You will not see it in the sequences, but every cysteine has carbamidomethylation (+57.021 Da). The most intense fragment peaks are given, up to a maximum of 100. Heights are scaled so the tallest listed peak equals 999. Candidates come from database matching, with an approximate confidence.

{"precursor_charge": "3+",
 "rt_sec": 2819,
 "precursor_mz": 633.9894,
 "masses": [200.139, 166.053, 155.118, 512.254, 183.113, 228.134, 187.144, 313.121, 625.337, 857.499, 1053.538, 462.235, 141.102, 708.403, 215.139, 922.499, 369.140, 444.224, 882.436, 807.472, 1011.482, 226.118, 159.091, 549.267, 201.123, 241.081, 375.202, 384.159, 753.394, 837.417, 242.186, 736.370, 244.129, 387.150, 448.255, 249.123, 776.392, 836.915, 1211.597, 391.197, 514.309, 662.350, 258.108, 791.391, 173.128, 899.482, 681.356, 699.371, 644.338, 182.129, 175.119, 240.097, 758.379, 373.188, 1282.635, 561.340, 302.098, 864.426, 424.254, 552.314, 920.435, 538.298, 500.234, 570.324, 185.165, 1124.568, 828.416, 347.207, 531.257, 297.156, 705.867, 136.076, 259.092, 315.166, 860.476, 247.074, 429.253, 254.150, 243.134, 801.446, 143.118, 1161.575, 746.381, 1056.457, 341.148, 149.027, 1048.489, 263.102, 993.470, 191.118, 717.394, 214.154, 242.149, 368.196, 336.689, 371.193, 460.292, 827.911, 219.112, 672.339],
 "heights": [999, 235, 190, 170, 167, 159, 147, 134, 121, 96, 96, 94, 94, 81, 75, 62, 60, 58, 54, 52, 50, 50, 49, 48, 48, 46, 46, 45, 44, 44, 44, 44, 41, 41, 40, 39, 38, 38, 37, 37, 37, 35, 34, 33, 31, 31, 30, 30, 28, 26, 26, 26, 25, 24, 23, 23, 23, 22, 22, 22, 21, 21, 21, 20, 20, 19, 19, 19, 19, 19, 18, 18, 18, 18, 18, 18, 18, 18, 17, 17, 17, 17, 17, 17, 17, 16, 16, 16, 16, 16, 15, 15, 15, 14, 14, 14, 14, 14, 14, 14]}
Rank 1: NIFDKASIEEQLKAFM[+15.9949]
Certainty: 99%
Mods: oxidation on M16
Molecular formula: C85H134N20O27S
Calculated mass: 1898.9448 Da
Explained intensity: 66%
Bond coverage: 14 of 15
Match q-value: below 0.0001
Residues whose order the peaks leave open: N1-I2
Peak annotations:
m/z 166.053: y1
m/z 173.128: int. SI-CO
m/z 183.113: int. SI-H2O
m/z 191.118: int. AF-CO
m/z 200.139: a2
m/z 201.123: int. SI
m/z 214.154: int. QL-CO
m/z 215.139: int. IE-CO
m/z 219.112: int. AF
m/z 228.134: b2
m/z 240.097: int. EQ-H2O
m/z 241.081: int. EE-H2O
m/z 242.149: int. QL
m/z 242.186: int. LK
m/z 243.134: int. IE
m/z 244.129: int. DK
m/z 249.123: y2-CH4SO
m/z 258.108: int. EQ
m/z 259.092: int. EE
m/z 263.102: int. FD
m/z 313.121: y2
m/z 315.166: int. DKA
m/z 347.207: a3
m/z 369.140: int. EEQ-H2O
m/z 371.193: int. EQL
m/z 375.202: b3
m/z 384.159: y3
m/z 387.150: int. EEQ
m/z 391.197: int. FDK
m/z 448.255: y4-CH4SO
m/z 460.292: int. LKAF
m/z 462.235: int. FDKA
m/z 500.234: int. IEEQ
m/z 512.254: y4
m/z 561.340: y5-CH4SO
m/z 625.337: y5
m/z 672.339: b6-NH3
m/z 705.867: y12^2
m/z 736.370: y6-NH3
m/z 753.394: y6
m/z 758.379: b7-H2O
m/z 776.392: b7
m/z 827.911: y14-H2O^2
m/z 828.416: y14-H2O^2+i
m/z 836.915: y14^2
m/z 837.417: y14^2+i
m/z 864.426: y7-H2O
m/z 882.436: y7
m/z 993.470: y8-H2O
m/z 1011.482: y8
m/z 1124.568: y9
m/z 1211.597: y10
m/z 1282.635: y11

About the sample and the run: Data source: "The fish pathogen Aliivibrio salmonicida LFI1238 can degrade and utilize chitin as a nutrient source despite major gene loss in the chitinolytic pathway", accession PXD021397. The sample was obtained from Aliivibrio salmonicida LFI1238. Sample details: strain: LFI1238; medium: minimal medium with 1% beta-chitin as sole carbon source; time: mid-exponential phase. Digest: trypsin. Setup: Q Exactive, HCD.